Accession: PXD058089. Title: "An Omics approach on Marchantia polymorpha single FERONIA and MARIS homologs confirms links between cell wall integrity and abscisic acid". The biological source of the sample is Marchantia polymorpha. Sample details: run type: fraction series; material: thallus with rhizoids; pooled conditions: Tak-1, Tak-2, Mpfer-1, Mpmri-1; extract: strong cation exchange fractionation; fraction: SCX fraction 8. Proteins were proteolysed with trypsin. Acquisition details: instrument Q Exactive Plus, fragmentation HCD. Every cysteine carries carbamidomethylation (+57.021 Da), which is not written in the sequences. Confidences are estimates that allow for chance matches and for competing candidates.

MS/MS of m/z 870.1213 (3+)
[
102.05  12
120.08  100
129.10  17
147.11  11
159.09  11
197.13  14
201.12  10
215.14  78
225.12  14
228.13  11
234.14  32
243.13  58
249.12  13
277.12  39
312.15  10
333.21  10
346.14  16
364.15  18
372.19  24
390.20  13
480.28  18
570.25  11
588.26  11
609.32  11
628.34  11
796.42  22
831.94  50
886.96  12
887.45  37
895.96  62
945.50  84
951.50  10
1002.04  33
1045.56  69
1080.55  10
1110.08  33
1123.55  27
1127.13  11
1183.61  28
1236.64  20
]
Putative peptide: ELFESLVQANQILGDKDVEFVSK
Confidence: 0.99
PTMs: none; Calculated mass: 2607.3432 Da; Error: -0.4 ppm; Bond coverage: 16 of 22; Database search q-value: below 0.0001; Order taken from the database: E1-L2, N10-I12, G14-D15, K16-V18
Fragment ions:
y1	147.11
y2	234.14
y3	333.21
y4	480.28
y5	609.32
y8	951.50
y10	1123.55
y11	1236.64
y14++	796.42
y15++	831.94
y16++	895.96
y17++	945.50
y18++	1002.04
y19++	1045.56
y20++	1110.08
y21++	1183.61
b2	243.13
b3	390.20
y1-H2O	129.10
y16-H2O++	886.96
y16-NH3++	887.45
b2-H2O	225.12
b3-H2O	372.19
b5-H2O	588.26
a1	102.05
a2	215.14
internal SL	201.12
internal VQ	228.13
internal FE-CO	249.12
internal FE	277.12
internal FES-H2O	346.14
internal FES	364.15
immonium F	120.08